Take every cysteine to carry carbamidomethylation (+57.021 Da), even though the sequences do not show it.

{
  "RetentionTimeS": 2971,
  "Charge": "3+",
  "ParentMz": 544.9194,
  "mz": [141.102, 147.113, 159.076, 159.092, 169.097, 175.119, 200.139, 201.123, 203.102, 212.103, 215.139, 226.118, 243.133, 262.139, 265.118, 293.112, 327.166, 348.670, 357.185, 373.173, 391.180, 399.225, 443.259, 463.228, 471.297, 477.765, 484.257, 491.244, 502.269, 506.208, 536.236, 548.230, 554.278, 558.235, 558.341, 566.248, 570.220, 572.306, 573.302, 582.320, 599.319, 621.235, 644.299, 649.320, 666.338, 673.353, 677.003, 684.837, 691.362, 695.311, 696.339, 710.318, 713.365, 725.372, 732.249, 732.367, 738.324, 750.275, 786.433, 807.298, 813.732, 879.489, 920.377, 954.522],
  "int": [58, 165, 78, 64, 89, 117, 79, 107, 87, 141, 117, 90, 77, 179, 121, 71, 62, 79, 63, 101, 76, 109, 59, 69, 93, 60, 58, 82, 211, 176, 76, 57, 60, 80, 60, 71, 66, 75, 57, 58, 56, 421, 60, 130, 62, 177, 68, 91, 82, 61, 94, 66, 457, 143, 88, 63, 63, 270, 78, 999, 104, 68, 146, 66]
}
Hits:
#1 MKLEPNLGEDDEDK [0.99]
PTMs: none
Calculated monoisotopic mass: 1631.7349 Da
Error: +0.9 ppm
Cleavages seen: 10 of 13
Protein: Symplekin (SYMPK, Q92797)
Residues whose order the peaks leave open: M1-E4
Peak assignments:
y7	807.298
b6	713.365
y5	621.235
y6	750.275
b4	502.269
y2	262.139
y4	506.208
y1	147.113
y8	920.377
int PN	212.103
int LE-CO	215.139
y3-H2O	373.173
b6-NH3	696.339
b6-NH3++	348.670
int LE	243.133
y3	391.180
y10++	566.248
b6++	357.185
b4-H2O	484.257
b5	599.319

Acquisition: Taxon: Homo sapiens. Sample conditions: strain: NB4; material: cells; medium: RPMI-1640; method: label-free nanoLC-MS/MS, Q Exactive, Top10 HCD. The protein sample was treated with trypsin for digestion. Fragmentation | HCD.